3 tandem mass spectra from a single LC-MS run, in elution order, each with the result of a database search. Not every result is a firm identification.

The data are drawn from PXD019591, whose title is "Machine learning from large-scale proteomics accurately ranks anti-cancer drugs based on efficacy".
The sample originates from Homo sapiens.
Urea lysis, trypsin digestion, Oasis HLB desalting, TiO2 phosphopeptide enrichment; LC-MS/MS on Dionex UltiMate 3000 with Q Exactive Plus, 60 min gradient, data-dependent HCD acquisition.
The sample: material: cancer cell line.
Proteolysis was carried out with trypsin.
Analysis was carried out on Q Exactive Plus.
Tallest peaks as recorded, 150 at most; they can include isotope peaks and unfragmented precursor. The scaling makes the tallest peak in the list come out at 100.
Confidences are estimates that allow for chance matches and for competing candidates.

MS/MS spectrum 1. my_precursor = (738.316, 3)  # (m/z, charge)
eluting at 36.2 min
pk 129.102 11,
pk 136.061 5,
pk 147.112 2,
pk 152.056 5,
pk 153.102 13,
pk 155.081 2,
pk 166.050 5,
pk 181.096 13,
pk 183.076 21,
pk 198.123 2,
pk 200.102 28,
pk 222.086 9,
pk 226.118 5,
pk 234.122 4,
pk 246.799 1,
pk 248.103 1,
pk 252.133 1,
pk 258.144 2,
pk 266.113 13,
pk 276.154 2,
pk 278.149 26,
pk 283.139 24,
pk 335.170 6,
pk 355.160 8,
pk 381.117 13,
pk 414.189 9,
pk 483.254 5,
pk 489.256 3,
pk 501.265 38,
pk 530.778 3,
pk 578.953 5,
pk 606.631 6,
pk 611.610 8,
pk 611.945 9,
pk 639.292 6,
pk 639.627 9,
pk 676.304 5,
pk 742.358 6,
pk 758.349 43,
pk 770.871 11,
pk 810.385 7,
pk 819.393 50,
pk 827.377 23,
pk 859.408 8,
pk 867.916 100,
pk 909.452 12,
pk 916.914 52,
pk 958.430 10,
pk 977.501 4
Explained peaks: y1 (147.112), y2 (276.154), y4 (501.265), y6 (758.349), y17^2 (916.914), y17^3 (611.610), b2 (200.102), b3 (381.117), y1-18 (129.102), y2-18 (258.144), y4-18 (483.254), y7-98 (827.377), y7-98^2 (414.189), y14-98^2 (742.358), y15-98^2 (770.871), y16-98^2 (819.393), y18-98^2 (958.430), b2-17 (183.076), b3-98 (283.139), int(PG) (155.081), int(PQ-28) (198.123), int(PQ) (226.118), int(PPG) (252.133), int(PQE) (355.160), y17^3 13C (611.945)
Possible sequences:
- AQT(+79.97)PPGPSLSGSKS(+79.97)PC(+57.02)PQEK, probability 95%
Bonds covered: 6 of 19
Measured neutral mass: 2211.926 Da

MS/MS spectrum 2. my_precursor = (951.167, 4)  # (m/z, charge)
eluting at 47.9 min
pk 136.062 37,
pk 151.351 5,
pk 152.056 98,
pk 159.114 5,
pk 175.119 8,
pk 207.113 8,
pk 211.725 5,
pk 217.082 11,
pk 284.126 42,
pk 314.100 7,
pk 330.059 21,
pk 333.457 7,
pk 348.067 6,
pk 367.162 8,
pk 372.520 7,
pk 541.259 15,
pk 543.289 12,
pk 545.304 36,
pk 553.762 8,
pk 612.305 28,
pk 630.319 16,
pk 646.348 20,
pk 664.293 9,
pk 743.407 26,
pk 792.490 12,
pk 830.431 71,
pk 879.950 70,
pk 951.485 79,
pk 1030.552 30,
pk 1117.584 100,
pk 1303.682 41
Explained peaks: y5 (543.289), y6 (630.319), y7 (743.407), y8 (830.431), y10 (1030.552), y11 (1117.584), y13 (1303.682), y18^2 (879.950), b5 (541.259), b6 (612.305), int(TD) (217.082), int(DPA) (284.126)
Possible sequences:
- SPVQEASSATDTDTNS(+79.97)QEDPADTASVSSLSLSTGHTK, probability 20%
- SPVQEASS(+79.97)ATDTDTNSQEDPADTASVSSLSLSTGHTK, probability 20%
- SPVQEASSATDTDT(+79.97)NSQEDPADTASVSSLSLSTGHTK, probability 10%
- SPVQEASSAT(+79.97)DTDTNSQEDPADTASVSSLSLSTGHTK, probability 10%
Same sequence; the site is what is uncertain.
Measured neutral mass: 3800.639 Da

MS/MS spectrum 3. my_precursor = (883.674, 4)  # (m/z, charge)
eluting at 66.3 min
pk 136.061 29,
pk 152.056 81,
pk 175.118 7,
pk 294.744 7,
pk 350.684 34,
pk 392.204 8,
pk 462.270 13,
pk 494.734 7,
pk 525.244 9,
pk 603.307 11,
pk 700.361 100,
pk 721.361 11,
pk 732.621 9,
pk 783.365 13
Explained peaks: y1 (175.118), y5 (603.307), y6 (700.361), y6^2 (350.684), b6 (525.244), b8 (721.361), y7-18^2 (392.204), int(PPAPV) (462.270)
Possible sequences:
- GAMPPAPVPAGT(+79.97)PAPPGPATMMPDGTLGLTPPTTER, probability 20%
- GAMPPAPVPAGTPAPPGPATMMPDGTLGLT(+79.97)PPTTER, probability 20%
- GAMPPAPVPAGTPAPPGPATMMPDGT(+79.97)LGLTPPTTER, probability 10%
Same sequence; the site is what is uncertain.
Measured neutral mass: 3530.667 Da